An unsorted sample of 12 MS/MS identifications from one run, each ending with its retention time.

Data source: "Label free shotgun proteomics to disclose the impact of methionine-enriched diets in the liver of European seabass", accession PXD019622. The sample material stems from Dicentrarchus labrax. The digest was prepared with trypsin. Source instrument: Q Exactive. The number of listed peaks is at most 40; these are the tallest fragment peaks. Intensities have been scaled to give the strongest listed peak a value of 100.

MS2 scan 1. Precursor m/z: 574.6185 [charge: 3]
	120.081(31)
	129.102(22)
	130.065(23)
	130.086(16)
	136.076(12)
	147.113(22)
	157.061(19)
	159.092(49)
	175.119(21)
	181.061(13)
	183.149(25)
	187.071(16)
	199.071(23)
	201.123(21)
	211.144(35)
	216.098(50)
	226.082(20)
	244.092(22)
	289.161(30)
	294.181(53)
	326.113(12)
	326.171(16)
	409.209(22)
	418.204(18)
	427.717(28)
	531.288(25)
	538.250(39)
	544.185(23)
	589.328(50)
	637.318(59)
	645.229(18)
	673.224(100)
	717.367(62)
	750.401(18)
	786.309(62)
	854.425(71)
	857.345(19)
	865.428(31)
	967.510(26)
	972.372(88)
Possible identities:
1. NEWDPLLHWIENR (confidence 0.99)
Interpreted peaks: 159.092 -> immonium W, 175.119 -> y1, 216.098 -> a2, 226.082 -> b2-H2O, 244.092 -> b2, 289.161 -> y2, 326.171 -> int(DPL), 418.204 -> y3, 427.717 -> y6 2+, 531.288 -> y4, 589.328 -> y9 2+, 717.367 -> y5, 854.425 -> y6, 967.510 -> y7
Eluted at 141.3 min

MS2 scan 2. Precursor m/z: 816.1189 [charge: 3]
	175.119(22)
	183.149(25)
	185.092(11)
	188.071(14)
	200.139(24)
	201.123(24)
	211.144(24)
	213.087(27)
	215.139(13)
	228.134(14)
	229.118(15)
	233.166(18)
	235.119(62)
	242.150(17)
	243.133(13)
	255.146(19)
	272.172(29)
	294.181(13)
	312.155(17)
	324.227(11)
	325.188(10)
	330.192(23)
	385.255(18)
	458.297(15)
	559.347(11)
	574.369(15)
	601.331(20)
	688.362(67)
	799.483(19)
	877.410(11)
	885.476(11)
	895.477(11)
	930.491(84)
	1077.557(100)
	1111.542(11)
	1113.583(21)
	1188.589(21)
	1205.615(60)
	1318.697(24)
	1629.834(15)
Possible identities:
1. HPILLKDPDVLQFLESSELPR (confidence 0.99)
Interpreted peaks: 175.119 -> y1, 183.149 -> int(PI-CO), 185.092 -> int(DP-CO), 211.144 -> int(PI), 213.087 -> int(DP), 215.139 -> int(LE-CO), 235.119 -> b2, 242.150 -> int(LQ), 243.133 -> int(LE), 255.146 -> y2-NH3, 272.172 -> y2, 312.155 -> int(PDV), 324.227 -> int(PIL), 330.192 -> b3-H2O, 385.255 -> y3, 574.369 -> b5, 601.331 -> y5, 688.362 -> y6, 799.483 -> b7-H2O, 930.491 -> y8, 1077.557 -> y9, 1188.589 -> y10-NH3, 1205.615 -> y10, 1318.697 -> y11, 1629.834 -> y14
Eluted at 128.4 min

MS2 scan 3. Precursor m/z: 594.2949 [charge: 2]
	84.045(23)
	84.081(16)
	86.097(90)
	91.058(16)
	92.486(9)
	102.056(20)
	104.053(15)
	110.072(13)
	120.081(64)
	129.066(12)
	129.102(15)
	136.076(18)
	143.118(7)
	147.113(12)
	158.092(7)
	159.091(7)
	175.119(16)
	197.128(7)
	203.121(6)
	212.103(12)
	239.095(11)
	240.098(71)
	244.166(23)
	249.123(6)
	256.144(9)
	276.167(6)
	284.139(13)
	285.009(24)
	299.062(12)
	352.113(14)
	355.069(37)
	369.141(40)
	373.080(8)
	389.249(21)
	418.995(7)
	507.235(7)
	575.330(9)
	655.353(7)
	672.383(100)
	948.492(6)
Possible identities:
1. (-17.03)-QQEFPWLTR (confidence 0.99)
Interpreted peaks: 84.045 -> a1, 86.097 -> immonium L/I, 102.056 -> immonium E, 120.081 -> immonium F, 158.092 -> y1-NH3, 159.091 -> immonium W, 175.119 -> y1, 212.103 -> a2, 240.098 -> b2, 256.144 -> int(PW-CO), 276.167 -> y2, 284.139 -> int(PW), 352.113 -> b3-NH3, 369.141 -> b3, 389.249 -> y3, 575.330 -> y4, 655.353 -> y5-NH3, 672.383 -> y5, 948.492 -> y7
Eluted at 136.5 min

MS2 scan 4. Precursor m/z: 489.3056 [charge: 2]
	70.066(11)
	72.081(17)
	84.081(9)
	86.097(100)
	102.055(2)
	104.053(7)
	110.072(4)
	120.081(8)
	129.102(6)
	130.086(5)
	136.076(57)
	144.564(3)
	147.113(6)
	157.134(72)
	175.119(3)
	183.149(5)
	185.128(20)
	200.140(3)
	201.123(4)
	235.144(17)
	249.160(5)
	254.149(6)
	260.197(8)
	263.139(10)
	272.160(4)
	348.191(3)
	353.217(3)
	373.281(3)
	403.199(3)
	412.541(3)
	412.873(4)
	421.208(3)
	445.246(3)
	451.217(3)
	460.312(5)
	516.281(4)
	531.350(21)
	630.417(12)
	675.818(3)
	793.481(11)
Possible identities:
1. IAYSILGLK (confidence 0.90)
Interpreted peaks: 84.081 -> immonium K-NH3, 86.097 -> immonium L/I, 129.102 -> y1-H2O, 130.086 -> y1-NH3, 136.076 -> immonium Y, 147.113 -> y1, 157.134 -> a2, 185.128 -> b2, 201.123 -> int(SI), 260.197 -> y2, 348.191 -> b3, 630.417 -> y6, 793.481 -> y7
Eluted at 88.1 min

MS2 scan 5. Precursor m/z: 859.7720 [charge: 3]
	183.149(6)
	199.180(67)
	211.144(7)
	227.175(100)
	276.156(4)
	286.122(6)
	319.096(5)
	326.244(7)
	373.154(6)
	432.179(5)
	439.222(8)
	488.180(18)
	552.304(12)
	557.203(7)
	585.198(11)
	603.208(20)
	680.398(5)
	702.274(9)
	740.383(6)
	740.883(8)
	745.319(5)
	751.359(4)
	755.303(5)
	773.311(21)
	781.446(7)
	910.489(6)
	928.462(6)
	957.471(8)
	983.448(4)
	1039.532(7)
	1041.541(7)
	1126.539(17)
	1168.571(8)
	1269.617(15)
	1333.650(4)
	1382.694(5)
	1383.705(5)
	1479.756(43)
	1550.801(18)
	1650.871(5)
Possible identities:
1. ILVPGMSDDVAPLTEEETKLYEK (confidence 0.99)
Interpreted peaks: 183.149 -> int(PL-CO), 199.180 -> a2, 211.144 -> int(PL), 227.175 -> b2, 276.156 -> y2, 286.122 -> int(PGM), 326.244 -> b3, 373.154 -> int(PGMS), 439.222 -> y3, 488.180 -> int(PGMSD), 552.304 -> y4, 603.208 -> int(PGMSDD), 680.398 -> y5, 740.383 -> y12 2+, 740.883 -> y12 2+ isotope, 751.359 -> y20 3+, 781.446 -> y6, 910.489 -> y7, 1039.532 -> y8, 1126.539 -> y20 2+, 1168.571 -> y9, 1269.617 -> y10, 1382.694 -> y11, 1383.705 -> y11 isotope, 1479.756 -> y12, 1550.801 -> y13
Eluted at 113.8 min

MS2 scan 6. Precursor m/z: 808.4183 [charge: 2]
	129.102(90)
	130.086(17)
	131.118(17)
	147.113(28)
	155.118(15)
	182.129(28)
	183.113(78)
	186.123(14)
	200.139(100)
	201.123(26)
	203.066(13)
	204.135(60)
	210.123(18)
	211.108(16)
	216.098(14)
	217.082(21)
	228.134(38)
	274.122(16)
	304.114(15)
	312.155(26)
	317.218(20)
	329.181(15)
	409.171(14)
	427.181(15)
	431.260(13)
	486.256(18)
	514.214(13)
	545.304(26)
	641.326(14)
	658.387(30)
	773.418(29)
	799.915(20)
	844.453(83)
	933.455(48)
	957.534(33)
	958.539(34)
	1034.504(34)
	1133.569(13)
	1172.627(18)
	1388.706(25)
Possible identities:
1. QVTDSQLADLNNIGK (confidence 0.99)
Interpreted peaks: 129.102 -> y1-H2O, 130.086 -> y1-NH3, 147.113 -> y1, 183.113 -> int(VT-H2O), 186.123 -> y2-H2O, 200.139 -> a2, 201.123 -> int(VT), 203.066 -> int(DS), 204.135 -> y2, 210.123 -> b2-H2O, 211.108 -> b2-NH3, 216.098 -> int(SQ), 217.082 -> int(TD), 228.134 -> b2, 304.114 -> int(TDS), 312.155 -> b3-NH3, 317.218 -> y3, 329.181 -> b3, 427.181 -> b4-NH3, 431.260 -> y4, 514.214 -> b5-NH3, 545.304 -> y5, 658.387 -> y6, 773.418 -> y7, 844.453 -> y8, 957.534 -> y9, 958.539 -> y9 isotope, 1172.627 -> y11, 1388.706 -> y13
Eluted at 77.1 min

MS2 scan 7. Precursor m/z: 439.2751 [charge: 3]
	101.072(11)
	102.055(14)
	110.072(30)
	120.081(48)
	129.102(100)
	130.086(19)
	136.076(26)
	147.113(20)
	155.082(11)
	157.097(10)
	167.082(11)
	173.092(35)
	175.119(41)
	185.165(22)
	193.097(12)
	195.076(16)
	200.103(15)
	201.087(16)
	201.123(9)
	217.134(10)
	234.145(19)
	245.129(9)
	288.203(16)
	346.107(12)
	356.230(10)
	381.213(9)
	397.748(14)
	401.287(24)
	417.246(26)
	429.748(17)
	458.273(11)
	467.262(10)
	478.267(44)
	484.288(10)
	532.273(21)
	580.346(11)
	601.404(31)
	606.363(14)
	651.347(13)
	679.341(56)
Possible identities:
1. KGVAQLLKPFSK (confidence 0.99)
Interpreted peaks: 101.072 -> immonium Q, 120.081 -> immonium F, 129.102 -> y1-H2O, 130.086 -> y1-NH3, 147.113 -> y1, 234.145 -> y2, 356.230 -> b4, 381.213 -> y3, 467.262 -> b5-NH3, 478.267 -> y4, 484.288 -> b5, 580.346 -> b6-NH3, 606.363 -> y5
Eluted at 49.6 min

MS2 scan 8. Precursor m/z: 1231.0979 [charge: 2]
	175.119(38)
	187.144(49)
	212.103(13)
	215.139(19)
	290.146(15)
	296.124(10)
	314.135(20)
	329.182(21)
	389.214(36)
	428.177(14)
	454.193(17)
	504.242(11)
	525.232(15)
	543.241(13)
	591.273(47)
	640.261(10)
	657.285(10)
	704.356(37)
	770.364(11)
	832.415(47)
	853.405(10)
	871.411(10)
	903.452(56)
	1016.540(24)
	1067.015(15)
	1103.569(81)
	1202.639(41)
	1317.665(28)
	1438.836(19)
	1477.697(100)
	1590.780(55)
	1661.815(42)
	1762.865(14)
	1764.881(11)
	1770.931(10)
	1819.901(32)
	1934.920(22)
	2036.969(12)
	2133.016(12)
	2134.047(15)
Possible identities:
1. TINPTDGTAIC(+57.02)DVSLAQISDVDR (confidence 0.99)
Interpreted peaks: 175.119 -> y1, 187.144 -> a2, 212.103 -> int(NP), 215.139 -> b2, 290.146 -> y2, 296.124 -> int(PTD-H2O), 314.135 -> int(PTD), 329.182 -> b3, 389.214 -> y3, 428.177 -> int(NPTD), 504.242 -> y4, 543.241 -> int(PTDGTA), 591.273 -> y5, 704.356 -> y6, 832.415 -> y7, 853.405 -> b9-H2O, 871.411 -> b9, 903.452 -> y8, 1016.540 -> y9, 1067.015 -> y20 2+, 1103.569 -> y10, 1202.639 -> y11, 1317.665 -> y12, 1477.697 -> y13, 1590.780 -> y14, 1661.815 -> y15, 1762.865 -> y16, 1819.901 -> y17, 1934.920 -> y18, 2133.016 -> y20
Eluted at 118.5 min

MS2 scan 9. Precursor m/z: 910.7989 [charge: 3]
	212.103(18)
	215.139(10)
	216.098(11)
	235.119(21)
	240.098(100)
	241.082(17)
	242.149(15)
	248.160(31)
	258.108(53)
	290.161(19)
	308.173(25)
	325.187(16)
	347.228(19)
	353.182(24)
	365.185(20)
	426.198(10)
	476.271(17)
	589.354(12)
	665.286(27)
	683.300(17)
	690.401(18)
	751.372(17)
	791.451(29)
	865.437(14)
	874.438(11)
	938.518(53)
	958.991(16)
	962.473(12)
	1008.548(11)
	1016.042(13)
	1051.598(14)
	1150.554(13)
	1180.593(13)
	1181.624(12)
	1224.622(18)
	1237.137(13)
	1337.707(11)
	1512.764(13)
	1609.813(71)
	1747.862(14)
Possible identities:
1. EQLDNTIGIHPTC(+57.02)AEIFTTLEVTK (confidence 0.90)
Interpreted peaks: 215.139 -> int(TI), 216.098 -> int(NT), 235.119 -> int(HP), 240.098 -> b2-H2O, 241.082 -> b2-NH3, 242.149 -> int(QL), 248.160 -> y2, 258.108 -> b2, 308.173 -> int(GIH), 347.228 -> y3, 353.182 -> b3-H2O, 476.271 -> y4, 589.354 -> y5, 683.300 -> b6-H2O, 690.401 -> y6, 791.451 -> y7, 938.518 -> y8, 958.991 -> y17 2+, 1051.598 -> y9, 1180.593 -> y21 2+, 1237.137 -> y22 2+, 1512.764 -> y13, 1609.813 -> y14
Eluted at 121.6 min

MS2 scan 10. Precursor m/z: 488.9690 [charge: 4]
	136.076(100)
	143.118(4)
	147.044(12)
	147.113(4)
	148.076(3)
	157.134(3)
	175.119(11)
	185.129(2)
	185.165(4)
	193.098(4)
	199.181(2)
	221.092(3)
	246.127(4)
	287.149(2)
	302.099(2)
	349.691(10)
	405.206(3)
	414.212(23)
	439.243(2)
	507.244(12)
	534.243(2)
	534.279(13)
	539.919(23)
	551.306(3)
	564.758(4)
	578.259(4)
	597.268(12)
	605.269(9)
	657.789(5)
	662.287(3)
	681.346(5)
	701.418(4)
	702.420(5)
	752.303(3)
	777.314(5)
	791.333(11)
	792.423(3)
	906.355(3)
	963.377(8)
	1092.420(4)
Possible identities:
1. YGDFRADDADEFGYRR (confidence 0.99)
Interpreted peaks: 136.076 -> immonium Y, 175.119 -> y1, 193.098 -> a2, 221.092 -> b2, 302.099 -> int(ADD), 349.691 -> y5 2+, 405.206 -> y6-H2O 2+, 414.212 -> y6 2+, 507.244 -> y8 2+, 534.279 -> y4-NH3, 539.919 -> y13 3+, 551.306 -> y4, 564.758 -> y9 2+, 578.259 -> y14 3+, 597.268 -> y15 3+, 657.789 -> y11 2+, 681.346 -> y5-NH3
Eluted at 56.7 min

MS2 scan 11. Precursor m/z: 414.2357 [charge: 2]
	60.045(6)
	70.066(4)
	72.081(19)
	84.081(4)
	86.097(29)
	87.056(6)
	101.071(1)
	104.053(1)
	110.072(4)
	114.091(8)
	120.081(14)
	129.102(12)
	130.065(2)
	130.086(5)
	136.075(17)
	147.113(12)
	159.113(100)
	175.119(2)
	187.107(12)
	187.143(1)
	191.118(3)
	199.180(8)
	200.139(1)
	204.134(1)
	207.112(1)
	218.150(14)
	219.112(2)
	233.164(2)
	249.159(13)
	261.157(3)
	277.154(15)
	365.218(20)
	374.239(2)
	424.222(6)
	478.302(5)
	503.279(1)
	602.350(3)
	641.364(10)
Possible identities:
1. SVYIFAK (confidence 0.99)
Interpreted peaks: 60.045 -> a1, 72.081 -> immonium V, 84.081 -> immonium K-NH3, 86.097 -> immonium L/I, 120.081 -> immonium F, 129.102 -> y1-H2O, 130.086 -> y1-NH3, 136.075 -> immonium Y, 147.113 -> y1, 159.113 -> a2, 187.107 -> b2, 191.118 -> int(FA-CO), 200.139 -> y2-H2O, 218.150 -> y2, 219.112 -> int(FA), 233.164 -> int(IF-CO), 249.159 -> int(YI-CO), 261.157 -> int(IF), 277.154 -> int(YI), 365.218 -> y3, 424.222 -> int(YIF), 478.302 -> y4, 641.364 -> y5
Eluted at 58.3 min

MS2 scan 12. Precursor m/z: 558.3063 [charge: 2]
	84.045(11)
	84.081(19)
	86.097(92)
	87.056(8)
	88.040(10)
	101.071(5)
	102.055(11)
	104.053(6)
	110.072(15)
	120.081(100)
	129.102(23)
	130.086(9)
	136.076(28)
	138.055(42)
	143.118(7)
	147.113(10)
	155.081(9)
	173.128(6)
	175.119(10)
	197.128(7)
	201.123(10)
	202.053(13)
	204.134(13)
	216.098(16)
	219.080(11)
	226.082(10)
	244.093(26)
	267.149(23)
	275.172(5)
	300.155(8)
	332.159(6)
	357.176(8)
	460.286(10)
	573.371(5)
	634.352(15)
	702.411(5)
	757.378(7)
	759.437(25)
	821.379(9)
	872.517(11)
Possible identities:
1. NEIGEIIATR (confidence 0.99)
Interpreted peaks: 84.045 -> immonium E-H2O, 86.097 -> immonium L/I, 87.056 -> a1, 102.055 -> immonium E, 175.119 -> y1, 216.098 -> a2, 226.082 -> b2-H2O, 244.093 -> b2, 300.155 -> int(EIG), 357.176 -> b3, 460.286 -> y4, 573.371 -> y5, 702.411 -> y6, 759.437 -> y7, 872.517 -> y8
Eluted at 71.1 min